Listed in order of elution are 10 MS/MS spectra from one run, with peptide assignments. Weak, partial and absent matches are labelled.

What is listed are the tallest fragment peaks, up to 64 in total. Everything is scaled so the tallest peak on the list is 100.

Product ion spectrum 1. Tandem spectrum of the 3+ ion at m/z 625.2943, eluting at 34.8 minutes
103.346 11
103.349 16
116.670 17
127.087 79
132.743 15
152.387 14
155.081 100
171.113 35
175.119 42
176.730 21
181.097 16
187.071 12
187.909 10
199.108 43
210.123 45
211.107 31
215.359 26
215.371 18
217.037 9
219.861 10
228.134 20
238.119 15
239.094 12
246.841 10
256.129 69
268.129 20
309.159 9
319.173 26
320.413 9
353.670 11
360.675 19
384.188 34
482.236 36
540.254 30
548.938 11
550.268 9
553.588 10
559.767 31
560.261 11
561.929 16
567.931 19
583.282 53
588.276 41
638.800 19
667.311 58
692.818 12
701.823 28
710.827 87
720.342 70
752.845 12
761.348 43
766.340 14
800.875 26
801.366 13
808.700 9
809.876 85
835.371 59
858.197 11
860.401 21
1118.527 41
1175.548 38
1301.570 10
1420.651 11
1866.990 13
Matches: not identified
Neutral mass: 1872.861 Da

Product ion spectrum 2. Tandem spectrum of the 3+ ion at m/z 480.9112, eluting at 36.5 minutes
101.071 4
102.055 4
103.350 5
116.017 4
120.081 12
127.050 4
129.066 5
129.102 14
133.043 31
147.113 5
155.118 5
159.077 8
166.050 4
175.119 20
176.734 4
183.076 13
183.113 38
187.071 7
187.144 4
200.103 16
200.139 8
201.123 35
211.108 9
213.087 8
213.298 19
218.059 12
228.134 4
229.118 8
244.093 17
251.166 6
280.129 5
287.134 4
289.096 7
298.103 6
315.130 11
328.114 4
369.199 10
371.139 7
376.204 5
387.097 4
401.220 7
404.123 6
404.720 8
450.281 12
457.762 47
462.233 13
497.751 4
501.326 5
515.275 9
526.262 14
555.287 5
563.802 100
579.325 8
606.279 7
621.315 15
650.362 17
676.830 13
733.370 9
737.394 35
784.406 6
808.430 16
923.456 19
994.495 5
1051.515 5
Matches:
1. AQDPDIGQN[+0.9840]GRLR | 95%
Theoretical neutral mass: 1439.7117 Da
Precursor mass error: +0.0 ppm
Bonds covered: 7 of 12
Neutral mass: 1439.712 Da
Residues whose order the peaks leave open: A1-Q2, G7-N9, G10-L12
Fragment ions:
101.071: imm Q
175.119: y1
183.076: b2-NH3
200.103: b2
251.166: y4 2+
287.134: a3
298.103: b3-NH3
315.130: b3
328.114: internal-DPD
376.204: y10 3+
401.220: y7 2+
457.762: y8 2+
501.326: y4
515.275: y9 2+
555.287: y10-NH3 2+
563.802: y10 2+
621.315: y11 2+
676.830: y12-NH3 2+
784.406: y7-NH3

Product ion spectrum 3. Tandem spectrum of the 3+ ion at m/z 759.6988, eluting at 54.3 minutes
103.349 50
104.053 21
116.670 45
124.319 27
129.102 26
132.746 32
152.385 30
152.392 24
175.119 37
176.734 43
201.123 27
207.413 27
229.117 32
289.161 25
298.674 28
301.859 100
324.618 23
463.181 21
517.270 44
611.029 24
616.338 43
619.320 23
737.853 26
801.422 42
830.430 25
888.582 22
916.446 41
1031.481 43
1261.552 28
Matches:
1. IDLC[+57.0215]SKAQVTEDDGQVVENR via the M+1 peak | 90%
Theoretical neutral mass: 2275.0750 Da
Bonds covered: 9 of 19
Organism: Stylophora pistillata
Neutral mass: 2276.075 Da (M+1 peak)
Residues whose order the peaks leave open: I1-D2, L3-Q8, T10-E11, G14-Q15, V17-E18
Fragment ions:
175.119: y1
201.123: a2
229.117: b2
289.161: y2
517.270: y4
616.338: y5
801.422: y7
916.446: b8
1031.481: y9
1261.552: y11

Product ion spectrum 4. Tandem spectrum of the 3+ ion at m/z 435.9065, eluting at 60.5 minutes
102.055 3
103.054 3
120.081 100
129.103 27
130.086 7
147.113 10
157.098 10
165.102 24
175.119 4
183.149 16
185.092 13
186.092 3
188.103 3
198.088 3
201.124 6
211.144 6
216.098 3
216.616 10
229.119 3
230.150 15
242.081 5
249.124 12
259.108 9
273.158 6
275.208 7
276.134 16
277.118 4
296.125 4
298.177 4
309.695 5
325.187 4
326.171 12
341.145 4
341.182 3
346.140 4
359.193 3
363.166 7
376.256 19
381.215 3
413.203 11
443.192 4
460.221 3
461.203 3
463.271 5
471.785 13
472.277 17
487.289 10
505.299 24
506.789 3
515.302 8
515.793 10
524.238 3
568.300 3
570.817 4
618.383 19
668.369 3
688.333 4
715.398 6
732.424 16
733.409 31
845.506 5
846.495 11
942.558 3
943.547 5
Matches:
1. FQSPIN[+0.9840]IETKK | 95%
Theoretical neutral mass: 1304.6976 Da
Precursor mass error: +0.0 ppm
Bonds covered: 9 of 10
Organism: Stylophora pistillata
Neutral mass: 1304.698 Da
Residues whose order the peaks leave open: F1-Q2
Fragment ions:
102.055: imm E
120.081: imm F
129.103: y1-H2O
130.086: y1-NH3
147.113: y1
157.098: internal-SP-CO
183.149: internal-PI-CO
185.092: internal-SP
188.103: internal-QS-CO
198.088: internal-QS-H2O
201.124: internal-IN[+0.9840]-CO
211.144: internal-PI
216.098: internal-QS
229.119: internal-IN[+0.9840]
230.150: internal-TK
259.108: b2-NH3
275.208: y2
276.134: b2
298.177: internal-SPI
309.695: y5 2+
326.171: internal-PIN[+0.9840]
341.182: internal-ETK-H2O
346.140: b3-NH3
359.193: internal-ETK
363.166: b3
376.256: y3
413.203: internal-SPIN[+0.9840]
443.192: b4-NH3
460.221: b4
463.271: y8-H2O 2+
472.277: y8 2+
487.289: y4-H2O
505.299: y4
506.789: y9-H2O 2+
515.793: y9 2+
568.300: internal-PIN[+0.9840]IE
570.817: y10-H2O 2+
618.383: y5
688.333: b6
715.398: y6-H2O
733.409: y6
846.495: y7
943.547: y8

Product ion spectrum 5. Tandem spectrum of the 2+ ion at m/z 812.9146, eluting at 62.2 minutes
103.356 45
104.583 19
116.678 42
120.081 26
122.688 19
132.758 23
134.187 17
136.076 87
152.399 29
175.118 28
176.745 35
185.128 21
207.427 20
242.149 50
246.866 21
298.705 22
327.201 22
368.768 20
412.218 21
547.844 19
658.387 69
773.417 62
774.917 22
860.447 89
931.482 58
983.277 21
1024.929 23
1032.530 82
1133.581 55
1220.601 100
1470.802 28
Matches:
1. AGLYSTTASN[+0.9840]GVVIDR | 99%
Theoretical neutral mass: 1623.8104 Da
Precursor mass error: +2.6 ppm
Bonds covered: 9 of 15
Organism: Stylophora pistillata
Neutral mass: 1623.815 Da
Residues whose order the peaks leave open: A1-L3, G11-D15
Fragment ions:
136.076: imm Y
175.118: y1
242.149: b3
658.387: y6
773.417: y7
860.447: y8
931.482: y9
1032.530: y10
1133.581: y11
1220.601: y12

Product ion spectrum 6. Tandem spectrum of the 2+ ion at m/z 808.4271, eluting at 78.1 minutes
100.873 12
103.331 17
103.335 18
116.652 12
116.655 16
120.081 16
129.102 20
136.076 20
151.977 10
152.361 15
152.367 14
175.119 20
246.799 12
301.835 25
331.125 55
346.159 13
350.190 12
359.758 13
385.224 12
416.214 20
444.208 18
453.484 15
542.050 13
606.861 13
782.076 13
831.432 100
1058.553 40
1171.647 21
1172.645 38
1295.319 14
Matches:
1. TNDILNLPSTSNVAR via the M+1 peak | 90%
Theoretical neutral mass: 1613.8373 Da
Bonds covered: 5 of 14
Organism: Stylophora pistillata
Neutral mass: 1614.840 Da (M+1 peak)
Residues whose order the peaks leave open: T1-D3, N6-L7, P8-A14
Fragment ions:
175.119: y1
331.125: b3
416.214: y8 2+
444.208: b4
831.432: y8
1058.553: y10
1171.647: y11
1172.645: y11 13C

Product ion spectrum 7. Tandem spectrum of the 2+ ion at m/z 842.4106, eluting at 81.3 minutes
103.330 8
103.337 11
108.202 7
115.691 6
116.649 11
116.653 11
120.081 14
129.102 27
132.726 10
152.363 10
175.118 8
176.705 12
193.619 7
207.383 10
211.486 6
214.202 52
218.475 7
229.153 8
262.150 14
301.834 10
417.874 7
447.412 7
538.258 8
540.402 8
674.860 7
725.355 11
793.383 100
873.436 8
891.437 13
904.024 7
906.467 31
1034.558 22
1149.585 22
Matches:
1. FSNWN[+0.9840]KLPTGFESR | 98%
Theoretical neutral mass: 1682.8053 Da
Precursor mass error: +0.8 ppm
Bonds covered: 8 of 13
Organism: Stylophora pistillata
Neutral mass: 1682.807 Da
Residues whose order the peaks leave open: F1-S2, N3-W4, P8-G10, F11-E12
Fragment ions:
120.081: imm F
175.118: y1
262.150: y2
538.258: y4
725.355: y12 2+
793.383: y7
891.437: b7
906.467: y8
1034.558: y9
1149.585: y10

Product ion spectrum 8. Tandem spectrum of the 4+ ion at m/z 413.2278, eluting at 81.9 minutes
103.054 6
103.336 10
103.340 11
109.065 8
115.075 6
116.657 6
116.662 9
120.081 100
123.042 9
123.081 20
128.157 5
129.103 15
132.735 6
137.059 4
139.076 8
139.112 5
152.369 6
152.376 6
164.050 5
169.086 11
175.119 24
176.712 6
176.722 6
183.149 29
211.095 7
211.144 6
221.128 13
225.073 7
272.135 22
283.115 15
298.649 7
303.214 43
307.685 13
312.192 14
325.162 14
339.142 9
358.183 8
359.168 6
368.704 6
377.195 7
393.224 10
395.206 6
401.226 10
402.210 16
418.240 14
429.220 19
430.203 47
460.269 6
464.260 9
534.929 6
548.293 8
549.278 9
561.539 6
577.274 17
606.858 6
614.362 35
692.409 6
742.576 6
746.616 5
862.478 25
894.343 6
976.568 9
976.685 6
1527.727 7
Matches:
1. RN[+0.9840]SAFPLTFPVDKR via the M+1 peak | 90%
Theoretical neutral mass: 1647.8733 Da
Bonds covered: 9 of 13
Organism: Stylophora pistillata
Neutral mass: 1648.882 Da (M+1 peak)
Residues whose order the peaks leave open: R1-N2, P6-L7, T8-F9, P10-V11
Fragment ions:
120.081: imm F
175.119: y1
183.149: internal-PL-CO
211.144: internal-PL
272.135: b2
303.214: y2
307.685: y5 2+
312.192: internal-PLT
359.168: b3
402.210: a4
418.240: y3
430.203: b4
549.278: a5
577.274: b5
614.362: y5
862.478: y7

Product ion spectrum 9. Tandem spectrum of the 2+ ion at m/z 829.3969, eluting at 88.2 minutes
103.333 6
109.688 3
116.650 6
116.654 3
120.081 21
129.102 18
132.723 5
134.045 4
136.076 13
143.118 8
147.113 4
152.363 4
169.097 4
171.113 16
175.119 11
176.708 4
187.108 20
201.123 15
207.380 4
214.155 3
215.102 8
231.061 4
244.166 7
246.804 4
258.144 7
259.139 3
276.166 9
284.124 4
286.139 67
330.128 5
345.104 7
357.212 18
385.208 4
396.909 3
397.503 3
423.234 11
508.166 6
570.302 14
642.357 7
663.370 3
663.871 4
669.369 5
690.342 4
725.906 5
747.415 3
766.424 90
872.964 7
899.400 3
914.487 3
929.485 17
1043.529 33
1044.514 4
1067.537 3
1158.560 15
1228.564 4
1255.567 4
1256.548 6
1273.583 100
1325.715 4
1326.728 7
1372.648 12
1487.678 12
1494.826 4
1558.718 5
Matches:
1. VADVN[+0.9840]DNYPVFFTR | 99%
Theoretical neutral mass: 1656.7784 Da
Precursor mass error: +0.5 ppm
Bonds covered: 13 of 13
Neutral mass: 1656.779 Da
Residues whose order the peaks leave open: none
Fragment ions:
120.081: imm F
136.076: imm Y
143.118: a2
171.113: b2
175.119: y1
187.108: internal-DV-CO
215.102: internal-DV
231.061: internal-N[+0.9840]D
258.144: a3
259.139: y2-NH3
276.166: y2
286.139: b3
330.128: internal-DVN[+0.9840]
345.104: internal-N[+0.9840]DN
357.212: a4
385.208: b4
423.234: y3
508.166: internal-N[+0.9840]DNY
570.302: y4
669.369: y5
766.424: y6
929.485: y7
1043.529: y8
1158.560: y9
1255.567: y10-H2O
1256.548: y10-NH3
1273.583: y10
1372.648: y11
1487.678: y12
1558.718: y13

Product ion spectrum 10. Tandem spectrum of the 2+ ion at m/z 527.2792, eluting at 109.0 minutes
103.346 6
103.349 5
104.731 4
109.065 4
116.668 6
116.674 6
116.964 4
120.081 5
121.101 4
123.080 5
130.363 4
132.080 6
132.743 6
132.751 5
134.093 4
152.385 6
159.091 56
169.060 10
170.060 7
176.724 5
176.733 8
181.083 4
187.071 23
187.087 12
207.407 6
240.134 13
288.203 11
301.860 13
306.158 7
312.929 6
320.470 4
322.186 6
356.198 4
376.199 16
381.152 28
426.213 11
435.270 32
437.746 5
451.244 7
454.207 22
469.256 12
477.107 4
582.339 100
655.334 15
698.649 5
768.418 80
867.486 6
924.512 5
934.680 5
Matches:
1. EGVWFFRL | 99%
Theoretical neutral mass: 1052.5444 Da
Precursor mass error: -0.5 ppm
Bonds covered: 6 of 7
Organism: Stylophora pistillata
Neutral mass: 1052.544 Da
Residues whose order the peaks leave open: R7-L8
Fragment ions:
120.081: imm F
159.091: imm W
169.060: b2-H2O
187.071: b2
288.203: y2
376.199: y5-NH3 2+
435.270: y3
451.244: internal-FFR
454.207: b4-H2O
582.339: y4
768.418: y5
867.486: y6
924.512: y7

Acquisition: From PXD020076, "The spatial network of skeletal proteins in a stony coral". The biological material was derived from Stylophora pistillata. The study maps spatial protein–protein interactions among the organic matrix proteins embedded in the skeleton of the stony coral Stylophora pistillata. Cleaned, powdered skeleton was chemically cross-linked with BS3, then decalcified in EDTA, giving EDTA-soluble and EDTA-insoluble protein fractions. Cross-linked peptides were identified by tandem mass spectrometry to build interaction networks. Bleached skeletal powder cross-linked with BS3 (5 or 10 mM), decalcified in 0.5 M EDTA into soluble and insoluble fractions, SDS-PAGE stacked, in-gel trypsin digestion; C18 reversed-phase LC-MS/MS on Q Exactive HF, cross-link search. Experimental condition: material: skeleton (cleaned skeletal powder); treatment: BS3 cross-linking; extract: EDTA-soluble skeletal organic matrix. The peptides result from digestion with trypsin. The mass spectrometer was Q Exactive HF.